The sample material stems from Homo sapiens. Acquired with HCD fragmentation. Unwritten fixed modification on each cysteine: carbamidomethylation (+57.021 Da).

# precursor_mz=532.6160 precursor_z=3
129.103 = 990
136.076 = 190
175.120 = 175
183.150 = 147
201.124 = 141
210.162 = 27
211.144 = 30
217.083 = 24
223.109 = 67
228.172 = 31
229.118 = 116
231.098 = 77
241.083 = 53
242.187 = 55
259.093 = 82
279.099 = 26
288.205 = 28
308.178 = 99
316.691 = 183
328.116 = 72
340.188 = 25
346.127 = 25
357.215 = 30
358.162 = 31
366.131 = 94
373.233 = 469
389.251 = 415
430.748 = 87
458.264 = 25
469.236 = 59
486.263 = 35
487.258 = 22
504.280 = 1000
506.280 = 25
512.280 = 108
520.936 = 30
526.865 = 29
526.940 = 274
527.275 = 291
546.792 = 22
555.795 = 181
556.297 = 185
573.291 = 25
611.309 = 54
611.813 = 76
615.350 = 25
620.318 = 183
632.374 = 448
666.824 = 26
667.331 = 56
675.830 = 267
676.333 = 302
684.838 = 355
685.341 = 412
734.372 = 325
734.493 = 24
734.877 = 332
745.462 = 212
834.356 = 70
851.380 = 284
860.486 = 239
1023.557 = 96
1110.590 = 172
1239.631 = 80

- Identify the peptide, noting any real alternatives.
  KVEESYDLKDTLR
Confidence in the match: 0.99

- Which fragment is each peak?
  imm. Y at 136.076 | y1 at 175.120 | VE-28 internal at 201.124 | b2-18 at 210.162 | b2-17 at 211.144 | ES internal at 217.083 | b2 at 228.172 | VE internal at 229.118 | EE-28 internal at 231.098 | EE-18 internal at 241.083 | LK internal at 242.187 | EE internal at 259.093 | YD internal at 279.099 | y2 at 288.205 | y5-17^2+ at 308.178 | y5^2+ at 316.691 | EES-18 internal at 328.116 | b3-17 at 340.188 | EES internal at 346.127 | b3 at 357.215 | VEE internal at 358.162 | SYD internal at 366.131 | y6^2+ at 373.233 | y3 at 389.251 | y7^2+ at 430.748 | a4 at 458.264 | b4-17 at 469.236 | b4 at 486.263 | y4-17 at 487.258 | y4 at 504.280 | y8^2+ at 512.280 | precursor-17^3+ at 526.940 | precursor-17^3+ M+1 at 527.275 | b9^2+ at 546.792 | y9^2+ at 555.795 | y9^2+ M+1 at 556.297 | b5 at 573.291 | y10-18^2+ at 611.309 | y10-17^2+ at 611.813 | y5-17 at 615.350 | y10^2+ at 620.318 | y5 at 632.374 | y11-18^2+ at 675.830 | y11-17^2+ at 676.333 | y11^2+ at 684.838 | y11^2+ M+1 at 685.341 | y12^2+ at 734.372 | y12^2+ M+1 at 734.877 | y6 at 745.462 | b7-17 at 834.356 | b7 at 851.380 | y7 at 860.486 | y8 at 1023.557 | y9 at 1110.590 | y10 at 1239.631

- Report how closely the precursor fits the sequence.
  From the calculated m/z, 532.6140, an error of +3.7 ppm follows.

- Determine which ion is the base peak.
  It is y4 at m/z 504.280: the last 4 residues (DTLR), charge 1+.